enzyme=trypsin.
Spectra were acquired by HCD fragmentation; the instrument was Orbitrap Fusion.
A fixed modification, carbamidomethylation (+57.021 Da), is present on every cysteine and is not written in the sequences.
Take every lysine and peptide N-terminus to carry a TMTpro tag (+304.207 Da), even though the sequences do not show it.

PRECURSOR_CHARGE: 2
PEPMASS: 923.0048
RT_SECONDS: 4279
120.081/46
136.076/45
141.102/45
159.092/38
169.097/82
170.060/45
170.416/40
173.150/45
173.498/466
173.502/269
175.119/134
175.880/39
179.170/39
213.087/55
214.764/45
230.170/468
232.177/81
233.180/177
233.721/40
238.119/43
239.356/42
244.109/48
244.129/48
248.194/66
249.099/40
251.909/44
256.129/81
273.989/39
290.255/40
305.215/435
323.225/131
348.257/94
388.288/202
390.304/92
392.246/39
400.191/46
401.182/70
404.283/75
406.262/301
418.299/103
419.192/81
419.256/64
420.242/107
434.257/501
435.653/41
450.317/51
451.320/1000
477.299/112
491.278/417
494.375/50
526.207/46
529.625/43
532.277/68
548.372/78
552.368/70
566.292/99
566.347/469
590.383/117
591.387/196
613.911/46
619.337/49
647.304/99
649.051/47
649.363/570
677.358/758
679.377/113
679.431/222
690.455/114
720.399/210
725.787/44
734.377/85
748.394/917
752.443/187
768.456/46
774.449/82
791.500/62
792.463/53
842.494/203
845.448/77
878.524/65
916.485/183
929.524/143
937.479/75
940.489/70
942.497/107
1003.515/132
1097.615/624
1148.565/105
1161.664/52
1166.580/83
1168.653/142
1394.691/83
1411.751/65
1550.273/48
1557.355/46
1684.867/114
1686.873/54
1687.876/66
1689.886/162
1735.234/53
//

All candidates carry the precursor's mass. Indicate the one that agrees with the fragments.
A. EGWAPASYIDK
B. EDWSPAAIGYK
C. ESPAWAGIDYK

Answer: A, EGWAPASYIDK.

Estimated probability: 99%
Explained peaks:
immonium Y	136.076
internal AP-CO	141.102
immonium W	159.092
internal AP	169.097
internal PAS-H2O	238.119
internal GW	244.109
internal PAS	256.129
tag ion	305.215
a1	406.262
internal PASY	419.192
b1	434.257
y1	451.320
b2	491.278
internal PASYI	532.277
y2	566.347
internal PASYID	647.304
a3	649.363
b3	677.358
y3	679.431
a4	720.399
b4	748.394
y4	842.494
b5	845.448
b6	916.485
y5	929.524
b7	1003.515
y7	1097.615
b8-H2O	1148.565
b8	1166.580
y8	1168.653
b10	1394.691
y10	1411.751